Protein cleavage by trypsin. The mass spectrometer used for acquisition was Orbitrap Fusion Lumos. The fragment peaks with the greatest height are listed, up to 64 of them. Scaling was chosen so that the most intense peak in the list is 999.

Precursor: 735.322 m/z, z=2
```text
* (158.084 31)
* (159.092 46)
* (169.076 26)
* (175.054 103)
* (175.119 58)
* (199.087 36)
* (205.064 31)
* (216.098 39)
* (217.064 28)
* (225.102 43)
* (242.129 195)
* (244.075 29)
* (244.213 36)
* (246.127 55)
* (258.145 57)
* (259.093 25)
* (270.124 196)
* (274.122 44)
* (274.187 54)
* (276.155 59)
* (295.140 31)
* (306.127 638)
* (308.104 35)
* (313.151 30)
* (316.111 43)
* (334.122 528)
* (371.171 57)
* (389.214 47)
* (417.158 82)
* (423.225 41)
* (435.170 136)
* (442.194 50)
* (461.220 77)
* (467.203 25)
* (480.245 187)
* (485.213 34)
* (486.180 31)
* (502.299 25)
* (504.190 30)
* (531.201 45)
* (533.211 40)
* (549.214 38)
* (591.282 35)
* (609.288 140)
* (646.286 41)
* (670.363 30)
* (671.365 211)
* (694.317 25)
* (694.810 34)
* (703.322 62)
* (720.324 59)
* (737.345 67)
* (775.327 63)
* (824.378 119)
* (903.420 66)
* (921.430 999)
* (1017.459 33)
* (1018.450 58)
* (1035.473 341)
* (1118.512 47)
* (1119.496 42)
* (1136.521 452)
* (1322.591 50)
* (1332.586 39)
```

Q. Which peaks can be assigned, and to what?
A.
921.430,y8
306.127,a2
334.122,b2
1136.521,y10
1035.473,y9
270.124,b2-CH4SO
480.245,y4
609.288,y5
435.170,b3
824.378,y7
417.158,b3-H2O
461.220,y8²⁺
737.345,y6
903.420,y8-H2O
703.322,p-CH4SO²⁺
276.155,y2
720.324,y6-NH3
1018.450,y9-NH3
258.145,y2-H2O
371.171,b3-CH4SO
442.194,PSQE internal
1322.591,y11
1118.512,y10-H2O
159.092,immonium W
531.201,b4-H2O
316.111,b2-H2O
1119.496,y10-NH3
646.286,PSQEGF internal
423.225,y3
216.098,TN internal
549.214,b4
591.282,y5-H2O
485.213,b4-CH4SO
1017.459,y9-H2O
295.140,TNP-H2O internal
313.151,TNP internal

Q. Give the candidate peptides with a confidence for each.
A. M(+15.99)WTNPSQEGFEK
P(correct): 99%

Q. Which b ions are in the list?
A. b2, b3 and b4.

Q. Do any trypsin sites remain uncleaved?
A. No, none.

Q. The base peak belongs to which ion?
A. The signal at m/z 921.430 corresponds to y8, namely the last 8 residues (PSQEGFEK), charge 1+.

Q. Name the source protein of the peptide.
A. Protein transport protein SEC23 (EHI_008730, A0A8U0WPW4), residues 462 to 473.